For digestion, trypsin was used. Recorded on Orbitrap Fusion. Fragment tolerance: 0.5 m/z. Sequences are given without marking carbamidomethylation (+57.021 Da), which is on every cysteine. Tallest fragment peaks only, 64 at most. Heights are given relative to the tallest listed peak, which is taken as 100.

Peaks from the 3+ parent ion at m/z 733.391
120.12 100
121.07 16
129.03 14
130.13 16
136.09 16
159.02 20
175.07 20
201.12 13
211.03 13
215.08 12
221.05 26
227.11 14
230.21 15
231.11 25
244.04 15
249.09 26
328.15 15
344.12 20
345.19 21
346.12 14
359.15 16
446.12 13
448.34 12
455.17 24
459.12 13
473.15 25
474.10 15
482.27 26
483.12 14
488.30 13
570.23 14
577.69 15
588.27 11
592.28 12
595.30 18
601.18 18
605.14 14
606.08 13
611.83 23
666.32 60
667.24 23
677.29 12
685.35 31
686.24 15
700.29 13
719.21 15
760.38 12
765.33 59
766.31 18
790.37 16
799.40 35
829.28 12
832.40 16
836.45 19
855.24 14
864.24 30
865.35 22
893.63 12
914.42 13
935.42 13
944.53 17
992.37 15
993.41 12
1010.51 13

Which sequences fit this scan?
(-17.03)-QLFTQDLFTEQVVALHAVR (prob. 99%)

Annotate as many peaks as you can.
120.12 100 imm. F
121.07 16 ?
129.03 14 ?
130.13 16 ?
136.09 16 ?
159.02 20 ?
175.07 20 y(1)+
201.12 13 ?
211.03 13 ?
215.08 12 ?
221.05 26 ?
227.11 14 ?
230.21 15 ?
231.11 25 ?
244.04 15 ?
249.09 26 ?
328.15 15 y(3)-NH3+
344.12 20 a(3)+
345.19 21 y(3)+
346.12 14 ?
359.15 16 ?
446.12 13 ?
448.34 12 ?
455.17 24 b(4)-H2O+
459.12 13 ?
473.15 25 b(4)+
474.10 15 ?
482.27 26 y(4)+
483.12 14 ?
488.30 13 ?
570.23 14 ?
577.69 15 ?
588.27 11 ?
592.28 12 ?
595.30 18 y(5)+
601.18 18 b(5)+
605.14 14 ?
606.08 13 ?
611.83 23 y(11)++
666.32 60 y(6)+
667.24 23 y(6)+ M+1
677.29 12 ?
685.35 31 y(12)++
686.24 15 ?
700.29 13 ?
719.21 15 ?
760.38 12 ?
765.33 59 y(7)+
766.31 18 y(7)+ M+1
790.37 16 ?
799.40 35 y(14)++
829.28 12 b(7)+
832.40 16 ?
836.45 19 ?
855.24 14 ?
864.24 30 ?
865.35 22 ?
893.63 12 ?
914.42 13 y(16)++
935.42 13 ?
944.53 17 ?
992.37 15 ?
993.41 12 ?
1010.51 13 ?

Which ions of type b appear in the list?
b4, b5 and b7.

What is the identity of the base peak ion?
Ion: imm. F. m/z: 120.12. Corresponds to the immonium ion of phenylalanine.

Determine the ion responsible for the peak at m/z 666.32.
m/z 666.32, ion y(6)+, the last 6 residues (ALHAVR), charge 1+.